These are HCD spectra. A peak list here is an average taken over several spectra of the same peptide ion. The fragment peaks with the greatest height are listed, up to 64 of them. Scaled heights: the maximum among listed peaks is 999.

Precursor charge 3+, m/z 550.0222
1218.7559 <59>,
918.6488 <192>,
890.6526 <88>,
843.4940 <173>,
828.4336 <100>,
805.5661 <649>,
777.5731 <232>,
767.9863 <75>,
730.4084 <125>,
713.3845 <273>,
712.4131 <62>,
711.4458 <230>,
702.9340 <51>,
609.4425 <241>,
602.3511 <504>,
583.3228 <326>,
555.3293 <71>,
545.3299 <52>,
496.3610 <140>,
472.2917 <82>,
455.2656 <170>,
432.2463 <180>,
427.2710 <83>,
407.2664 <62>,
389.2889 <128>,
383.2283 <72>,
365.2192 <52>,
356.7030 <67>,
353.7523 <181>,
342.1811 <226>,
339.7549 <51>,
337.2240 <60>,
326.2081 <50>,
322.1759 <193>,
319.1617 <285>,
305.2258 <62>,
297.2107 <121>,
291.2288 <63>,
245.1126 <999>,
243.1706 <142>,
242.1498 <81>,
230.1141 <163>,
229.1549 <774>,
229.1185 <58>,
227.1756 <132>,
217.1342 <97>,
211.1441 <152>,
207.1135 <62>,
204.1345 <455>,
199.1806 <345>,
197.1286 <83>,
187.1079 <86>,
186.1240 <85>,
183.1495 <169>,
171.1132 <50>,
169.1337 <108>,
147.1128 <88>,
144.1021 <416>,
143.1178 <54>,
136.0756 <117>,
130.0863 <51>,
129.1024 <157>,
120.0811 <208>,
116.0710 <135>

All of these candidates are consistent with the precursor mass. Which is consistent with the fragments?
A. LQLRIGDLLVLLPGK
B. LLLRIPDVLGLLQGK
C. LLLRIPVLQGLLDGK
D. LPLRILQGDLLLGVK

LLLRIPVLQGLLDGK, listed as C. Counting the matched b and y ions gives 5 for A, 9 for B, 17 for C and 5 for D.

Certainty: high, 99%
Fragment ions: 129.1024 -> y1-H2O+ | 130.0863 -> y1-NH3+ | 143.1178 -> int(GL-CO) | 147.1128 -> y1+ | 169.1337 -> int(PV-CO) | 171.1132 -> int(GL) | 183.1495 -> int(IP-CO) | 186.1240 -> y2-H2O+ | 187.1079 -> y2-NH3+ | 197.1286 -> int(PV) | 199.1806 -> a2+ | 204.1345 -> y2+ | 211.1441 -> int(IP) | 227.1756 -> b2+ | 229.1185 -> int(LD) | 242.1498 -> int(LQ) | 305.2258 -> b5++ | 319.1617 -> y3+ | 353.7523 -> b6++ | 356.7030 -> y7-H2O++ | 432.2463 -> y4+ | 496.3610 -> b4+ | 545.3299 -> y5+ | 602.3511 -> y6+ | 609.4425 -> b5+ | 702.9340 -> y13-NH3++ | 711.4458 -> y13++ | 713.3845 -> y7-NH3+ | 730.4084 -> y7+ | 767.9863 -> y14++ | 777.5731 -> a7+ | 805.5661 -> b7+ | 843.4940 -> y8+ | 890.6526 -> a8+ | 918.6488 -> b8+